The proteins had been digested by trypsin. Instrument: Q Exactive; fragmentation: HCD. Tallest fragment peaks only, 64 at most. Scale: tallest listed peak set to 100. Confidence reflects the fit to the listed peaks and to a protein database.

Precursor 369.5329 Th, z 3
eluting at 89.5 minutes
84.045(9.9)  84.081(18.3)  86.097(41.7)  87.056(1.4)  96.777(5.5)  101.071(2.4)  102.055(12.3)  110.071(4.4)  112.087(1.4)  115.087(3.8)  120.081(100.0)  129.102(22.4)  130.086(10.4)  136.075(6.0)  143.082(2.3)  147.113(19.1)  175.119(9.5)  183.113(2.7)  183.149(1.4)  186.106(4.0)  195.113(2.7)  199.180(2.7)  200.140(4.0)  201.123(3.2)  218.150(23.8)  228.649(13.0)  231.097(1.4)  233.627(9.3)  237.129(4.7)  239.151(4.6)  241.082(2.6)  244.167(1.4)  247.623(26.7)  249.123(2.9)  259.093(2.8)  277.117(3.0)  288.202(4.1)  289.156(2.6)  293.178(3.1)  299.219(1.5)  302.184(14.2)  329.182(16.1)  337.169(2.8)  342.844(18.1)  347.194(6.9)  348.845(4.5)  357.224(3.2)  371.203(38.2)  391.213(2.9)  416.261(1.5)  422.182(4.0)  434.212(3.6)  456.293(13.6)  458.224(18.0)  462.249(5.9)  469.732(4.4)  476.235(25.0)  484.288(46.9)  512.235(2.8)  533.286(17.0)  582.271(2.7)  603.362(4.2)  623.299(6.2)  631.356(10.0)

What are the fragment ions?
{"147.113": "y1 +K", "218.150": "y2 +A", "347.194": "y3 +E", "476.235": "y4 +E", "623.299": "y5 +F", "371.203": "b3 +VRD", "186.106": "b3 2+", "484.288": "b4 +L", "631.356": "b5 +F", "129.102": "y1-H2O", "130.086": "y1-NH3", "200.140": "y2-H2O", "201.123": "y2-NH3", "329.182": "y3-H2O", "458.224": "y4-H2O", "239.151": "b2-NH3", "120.081": "b2-NH3 2+", "456.293": "a4", "603.362": "a5", "231.097": "int EE-CO", "241.082": "int EE-H2O", "249.123": "int FE-CO", "259.093": "int EE", "277.117": "int FE", "84.045": "Imm-E-H2O", "84.081": "Imm-K-NH3", "86.097": "Imm-L/I", "102.055": "Imm-E", "112.087": "Imm-R-NH3"}

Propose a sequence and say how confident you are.
VRDLFEEAK (0.99)

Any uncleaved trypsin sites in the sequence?
1, after R2.

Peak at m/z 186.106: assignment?
m/z 186.106, ion b3 2+, the first 3 residues (VRD), charge 2+.

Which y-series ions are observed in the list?
y1, y2, y3, y4 and y5.